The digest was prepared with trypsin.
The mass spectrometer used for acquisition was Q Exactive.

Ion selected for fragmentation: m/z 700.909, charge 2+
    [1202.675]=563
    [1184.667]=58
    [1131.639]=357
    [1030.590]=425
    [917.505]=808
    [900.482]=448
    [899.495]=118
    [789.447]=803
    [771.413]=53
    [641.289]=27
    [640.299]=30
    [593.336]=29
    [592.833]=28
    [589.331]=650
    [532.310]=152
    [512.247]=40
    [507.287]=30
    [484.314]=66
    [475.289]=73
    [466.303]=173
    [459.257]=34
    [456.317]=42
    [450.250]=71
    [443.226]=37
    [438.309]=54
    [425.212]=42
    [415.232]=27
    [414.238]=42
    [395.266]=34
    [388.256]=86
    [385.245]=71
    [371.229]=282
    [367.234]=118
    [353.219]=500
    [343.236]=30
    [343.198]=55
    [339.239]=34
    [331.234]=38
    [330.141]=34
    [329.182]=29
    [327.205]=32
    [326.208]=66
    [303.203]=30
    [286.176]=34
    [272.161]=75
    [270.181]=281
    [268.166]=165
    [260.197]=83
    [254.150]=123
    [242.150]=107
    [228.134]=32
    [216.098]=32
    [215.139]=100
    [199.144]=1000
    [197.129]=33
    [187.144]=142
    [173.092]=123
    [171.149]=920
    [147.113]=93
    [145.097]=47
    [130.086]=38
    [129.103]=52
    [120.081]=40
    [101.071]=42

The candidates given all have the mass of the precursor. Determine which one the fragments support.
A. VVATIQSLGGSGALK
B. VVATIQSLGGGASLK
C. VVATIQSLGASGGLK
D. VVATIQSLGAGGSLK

Answer A: VVATIQSLGGSGALK.

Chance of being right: 99%
Assignments: y1 at 147.113; y2 at 260.197; y3 at 331.234; y4 at 388.256; y5 at 475.289; y6 at 532.310; y7 at 589.331; y9 at 789.447; y10 at 917.505; y10^2 at 459.257; y11 at 1030.590; y12 at 1131.639; y13 at 1202.675; b2 at 199.144; b3 at 270.181; b4 at 371.229; b5 at 484.314; y1-18 at 129.103; y1-17 at 130.086; y8-17^2 at 343.198; y10-18 at 899.495; y10-17 at 900.482; y10-18^2 at 450.250; y11-17^2 at 507.287; y13-18 at 1184.667; y13-18^2 at 592.833; b4-18 at 353.219; b5-18 at 466.303; a2 at 171.149; a4 at 343.236; a5 at 456.317; internal-AT-28 at 145.097; internal-AT at 173.092; internal-TI-28 at 187.144; internal-TI-18 at 197.129; internal-TI at 215.139; internal-QS at 216.098; internal-LGG at 228.134; internal-IQ at 242.150; internal-VAT-18 at 254.150; internal-ATI-18 at 268.166; internal-VAT at 272.161; internal-ATI at 286.176; internal-IQS at 329.182; internal-VATI at 385.245; internal-ATIQ at 414.238; imm Q at 101.071; y13-18^2 isotope at 593.336